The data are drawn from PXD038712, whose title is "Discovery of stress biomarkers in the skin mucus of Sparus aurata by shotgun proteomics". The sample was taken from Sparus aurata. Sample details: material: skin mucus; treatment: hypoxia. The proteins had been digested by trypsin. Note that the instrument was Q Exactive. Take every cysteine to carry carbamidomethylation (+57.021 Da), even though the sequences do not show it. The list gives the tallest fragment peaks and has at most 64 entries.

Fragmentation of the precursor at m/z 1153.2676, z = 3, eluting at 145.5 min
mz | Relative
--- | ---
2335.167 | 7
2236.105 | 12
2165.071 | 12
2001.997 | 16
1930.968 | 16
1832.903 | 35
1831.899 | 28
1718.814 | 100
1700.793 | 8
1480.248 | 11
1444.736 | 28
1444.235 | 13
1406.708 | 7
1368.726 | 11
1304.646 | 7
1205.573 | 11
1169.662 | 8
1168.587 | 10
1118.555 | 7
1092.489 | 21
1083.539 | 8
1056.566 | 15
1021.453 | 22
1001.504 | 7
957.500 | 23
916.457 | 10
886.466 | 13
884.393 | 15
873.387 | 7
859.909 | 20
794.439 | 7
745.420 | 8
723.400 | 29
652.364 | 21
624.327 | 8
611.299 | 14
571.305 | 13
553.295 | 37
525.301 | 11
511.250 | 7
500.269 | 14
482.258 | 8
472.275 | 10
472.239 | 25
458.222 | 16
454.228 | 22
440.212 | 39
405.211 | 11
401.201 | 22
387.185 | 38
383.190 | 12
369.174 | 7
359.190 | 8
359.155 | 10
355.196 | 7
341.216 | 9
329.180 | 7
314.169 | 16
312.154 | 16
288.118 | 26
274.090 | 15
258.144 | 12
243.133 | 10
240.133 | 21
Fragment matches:
  1718.814 y_16
  440.212 int(PDVQ)
  387.185 b_4
  553.295 b_6-H2O
  1832.903 y_17 isotope
  1831.899 y_17
  1444.736 y_27++ isotope
  288.118 int(SAE)
  1021.453 y_9
  401.201 int(SAEI)
  1092.489 y_10
  240.133 b_3-H2O
  652.364 int(PDVQIV)
  859.909 y_16++
  314.169 int(AEI)
  312.154 int(PDV)
  2001.997 y_19
  1930.968 y_18
  884.393 y_8
  500.269 b_5
  611.299 y_5
  571.305 b_6
  1444.235 y_27++
  383.190 int(APDV)
  2236.105 y_21
  2165.071 y_20
  258.144 b_3
  1205.573 y_11
  405.211 int(VAYA)
  472.275 a_5
  916.457 y_17++
  243.133 int(EI)
  341.216 int(VQI)
  1700.793 y_16-H2O
  482.258 b_5-H2O
  359.190 y_3-H2O
  1304.646 y_12
  369.174 b_4-H2O
  1118.555 y_21++
  1001.504 y_19++
  2335.167 y_22
Top candidate: VSAEIAPDVQIVAYAVLPSETVIAHSADFSTEK
P(correct): 0.99
Other possibilities: none
Modifications: none; Elemental formula: C155H245N37O52; Theoretical neutral mass: 3456.7664 Da; Mass error: +4.2 ppm; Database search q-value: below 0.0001; Neutral mass: 3456.781 Da; Order not fixed by the main ion series: V1-A3, P7-I11, P18-T21, S26-D28, F29-K33